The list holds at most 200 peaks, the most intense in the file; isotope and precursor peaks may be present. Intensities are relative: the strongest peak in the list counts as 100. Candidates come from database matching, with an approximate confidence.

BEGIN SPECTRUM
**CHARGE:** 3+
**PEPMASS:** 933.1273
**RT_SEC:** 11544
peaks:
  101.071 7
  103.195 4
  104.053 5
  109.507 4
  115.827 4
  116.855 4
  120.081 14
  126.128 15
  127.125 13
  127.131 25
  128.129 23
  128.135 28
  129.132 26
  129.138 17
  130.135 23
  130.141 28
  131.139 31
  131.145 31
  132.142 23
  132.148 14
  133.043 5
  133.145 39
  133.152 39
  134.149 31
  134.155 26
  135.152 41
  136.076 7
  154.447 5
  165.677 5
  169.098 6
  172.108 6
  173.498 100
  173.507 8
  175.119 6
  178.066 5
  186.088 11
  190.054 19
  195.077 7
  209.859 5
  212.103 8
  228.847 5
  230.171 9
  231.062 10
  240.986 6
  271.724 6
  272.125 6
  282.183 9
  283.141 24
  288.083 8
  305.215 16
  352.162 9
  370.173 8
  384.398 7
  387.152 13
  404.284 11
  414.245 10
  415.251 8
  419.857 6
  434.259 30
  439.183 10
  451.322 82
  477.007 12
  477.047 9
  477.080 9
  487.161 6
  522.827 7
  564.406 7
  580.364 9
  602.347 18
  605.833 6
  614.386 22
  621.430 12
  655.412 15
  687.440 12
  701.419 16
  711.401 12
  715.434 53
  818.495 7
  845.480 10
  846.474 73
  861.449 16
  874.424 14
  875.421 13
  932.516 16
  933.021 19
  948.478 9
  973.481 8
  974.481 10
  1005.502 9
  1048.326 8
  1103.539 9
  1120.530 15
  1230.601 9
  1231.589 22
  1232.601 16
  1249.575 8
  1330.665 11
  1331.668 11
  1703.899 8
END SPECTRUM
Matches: {"(tmtpro)-Q(deam)PAIMPGQSYGLEDGSC(cam)SYK(tmtpro)": "99%"}
PTMs: a TMTpro tag on the N-terminus, deamidation on Q1, carbamidomethylation on C17 and a TMTpro tag on K20 | Theoretical neutral mass: 2796.3596 Da | Precursor error: +0.2 ppm | Intensity explained: 59% | Protein: Heterogeneous nuclear ribonucleoprotein L (Hnrnpl, Q8R081) | Position in protein: 453-472
Peak labels: 451.322 y1, 614.386 y2, 701.419 y3, 861.449 y4, 948.478 y5, 1005.502 y6, 1120.530 y7, 1249.575 y8, 434.259 b1, 602.347 b3, 715.434 b4, 846.474 b5, 687.440 a4, 282.183 int(PAI), 283.141 int(PGQ), 370.173 int(PGQS), 101.071 imm(Q), 104.053 imm(M), 133.043 imm(C(cam)), 136.076 imm(Y), 305.215 whole tag, 126.128 tag reporter, 127.125 tag reporter, 127.131 tag reporter, 128.129 tag reporter, 128.135 tag reporter, 129.132 tag reporter, 129.138 tag reporter, 130.135 tag reporter, 130.141 tag reporter, 131.139 tag reporter, 131.145 tag reporter, 132.142 tag reporter, 132.148 tag reporter, 133.145 tag reporter, 133.152 tag reporter, 134.149 tag reporter, 134.155 tag reporter, 135.152 tag reporter

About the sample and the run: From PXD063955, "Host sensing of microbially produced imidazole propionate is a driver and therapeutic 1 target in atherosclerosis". This sample is of Mus musculus origin. Protease used: trypsin. The measurements used Orbitrap Fusion as the mass spectrometer and HCD for fragmentation.